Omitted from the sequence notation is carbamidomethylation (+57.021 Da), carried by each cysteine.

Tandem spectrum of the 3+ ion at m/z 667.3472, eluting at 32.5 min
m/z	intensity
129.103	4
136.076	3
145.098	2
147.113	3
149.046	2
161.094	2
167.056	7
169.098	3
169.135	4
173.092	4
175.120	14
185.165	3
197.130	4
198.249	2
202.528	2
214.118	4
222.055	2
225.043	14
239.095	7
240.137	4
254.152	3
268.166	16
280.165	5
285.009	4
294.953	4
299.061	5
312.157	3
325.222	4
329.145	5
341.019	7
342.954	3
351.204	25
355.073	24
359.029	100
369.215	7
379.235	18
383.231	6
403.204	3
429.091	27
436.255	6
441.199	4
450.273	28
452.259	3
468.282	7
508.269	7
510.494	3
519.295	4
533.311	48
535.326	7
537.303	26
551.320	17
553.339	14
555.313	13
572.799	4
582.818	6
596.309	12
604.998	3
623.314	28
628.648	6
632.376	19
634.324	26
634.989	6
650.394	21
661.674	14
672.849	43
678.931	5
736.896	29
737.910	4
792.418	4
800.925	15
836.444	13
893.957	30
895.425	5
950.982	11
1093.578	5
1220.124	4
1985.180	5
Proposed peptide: VNDAQKVTEGQQERLER
Probability: 99%
Modifications: none
Monoisotopic mass: 1999.0083 Da
Precursor error: +5.7 ppm
Intensity explained: 30%
Species: Homo sapiens
Stretches of unproven order: T8-E9, G10-E16
Assignments: y1 = 175.120, y8^2 = 508.269, y10^2 = 623.314, y11^2 = 672.849, y12^2 = 736.896, y13^2 = 800.925, y14^2 = 836.444, y15^2 = 893.957, y15^3 = 596.309, y16^2 = 950.982, y16^3 = 634.324, b2 = 214.118, b3 = 329.145, y13-NH3^2 = 792.418, prec-NH3^3 = 661.674

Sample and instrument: Taxon: Homo sapiens. Tandem mass spectra were obtained by HCD.